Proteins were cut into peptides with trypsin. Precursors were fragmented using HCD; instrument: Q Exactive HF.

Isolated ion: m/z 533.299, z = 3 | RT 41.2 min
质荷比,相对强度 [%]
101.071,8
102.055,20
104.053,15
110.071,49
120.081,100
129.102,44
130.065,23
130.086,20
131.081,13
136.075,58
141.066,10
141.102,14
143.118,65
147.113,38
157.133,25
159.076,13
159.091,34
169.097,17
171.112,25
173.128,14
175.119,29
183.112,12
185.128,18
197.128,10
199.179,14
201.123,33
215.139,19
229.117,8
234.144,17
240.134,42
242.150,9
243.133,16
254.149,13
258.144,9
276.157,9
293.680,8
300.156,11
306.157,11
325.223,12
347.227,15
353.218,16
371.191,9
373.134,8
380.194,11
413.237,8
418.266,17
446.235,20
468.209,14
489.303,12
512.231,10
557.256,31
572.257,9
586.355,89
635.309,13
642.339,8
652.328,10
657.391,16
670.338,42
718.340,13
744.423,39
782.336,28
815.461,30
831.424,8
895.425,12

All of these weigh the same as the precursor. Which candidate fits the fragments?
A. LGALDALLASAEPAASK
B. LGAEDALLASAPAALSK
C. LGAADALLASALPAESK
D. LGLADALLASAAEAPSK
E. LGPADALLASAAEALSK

Candidate B: LGAEDALLASAPAALSK. Matched fragment ions of the b and y series: 5 for A, 15 for B, 4 for C, 4 for D and 5 for E.

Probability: 99%
Identified fragments:
102.06  Imm-E
129.10  y_1-H2O
130.09  y_1-NH3
143.12  a_2
147.11  y_1
171.11  b_2
201.12  y_4-NH3++
234.14  y_2
240.13  internal APA
242.15  b_3
293.68  y_6++
300.16  internal DAL
347.23  y_3
353.22  internal PAAL
371.19  b_4
373.13  internal GAED
413.24  internal DALL
418.27  y_4
468.21  b_5-H2O
489.30  y_5
557.26  b_6
586.36  y_6
652.33  b_7-H2O
657.39  y_7
670.34  b_7
744.42  y_8
815.46  y_9